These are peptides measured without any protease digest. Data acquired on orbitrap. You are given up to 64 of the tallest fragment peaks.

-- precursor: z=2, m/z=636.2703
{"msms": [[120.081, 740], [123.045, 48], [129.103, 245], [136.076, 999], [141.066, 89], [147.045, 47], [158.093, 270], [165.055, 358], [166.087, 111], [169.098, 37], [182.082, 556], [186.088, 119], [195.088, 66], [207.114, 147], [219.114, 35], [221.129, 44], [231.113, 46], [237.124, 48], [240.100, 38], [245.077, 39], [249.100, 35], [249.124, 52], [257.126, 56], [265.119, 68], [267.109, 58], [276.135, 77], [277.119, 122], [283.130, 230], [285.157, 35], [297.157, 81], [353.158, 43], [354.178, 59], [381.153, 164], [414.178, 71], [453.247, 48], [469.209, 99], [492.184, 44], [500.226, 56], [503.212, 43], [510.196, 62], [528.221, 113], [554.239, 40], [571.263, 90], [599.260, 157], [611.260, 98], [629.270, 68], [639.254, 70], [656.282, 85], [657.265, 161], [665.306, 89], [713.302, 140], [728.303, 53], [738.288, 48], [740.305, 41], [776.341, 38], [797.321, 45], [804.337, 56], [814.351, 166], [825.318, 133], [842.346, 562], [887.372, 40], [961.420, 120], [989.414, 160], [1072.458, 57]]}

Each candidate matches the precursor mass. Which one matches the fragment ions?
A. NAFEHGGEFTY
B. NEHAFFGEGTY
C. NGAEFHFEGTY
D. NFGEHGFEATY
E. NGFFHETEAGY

A, peptide NAFEHGGEFTY. The counts of b and y ions that match are 8 for A, 5 for B, 4 for C, 3 for D and 1 for E.

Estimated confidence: 98%
What each peak is:
| m/z | ion |
|---|---|
| 182.082 | y1 |
| 283.130 | y2 |
| 186.088 | b2 |
| 599.260 | b5 |
| 656.282 | b6 |
| 713.302 | b7 |
| 842.346 | b8 |
| 989.414 | b9 |
| 265.119 | y2-H2O |
| 639.254 | b6-NH3 |
| 825.318 | b8-NH3 |
| 1072.458 | b10-H2O |
| 158.093 | a2 |
| 571.263 | a5 |
| 814.351 | a8 |
| 961.420 | a9 |
| 195.088 | internal HG |
| 219.114 | internal AF |
| 221.129 | internal FT-CO |
| 231.113 | internal FT-H2O |
| 249.100 | internal EH-H2O |
| 249.124 | internal FT |
| 267.109 | internal EH |
| 277.119 | internal FE |
| 381.153 | internal EHGG |
| 414.178 | internal FEH |
| 120.081 | imm(F) |
| 136.076 | imm(Y) |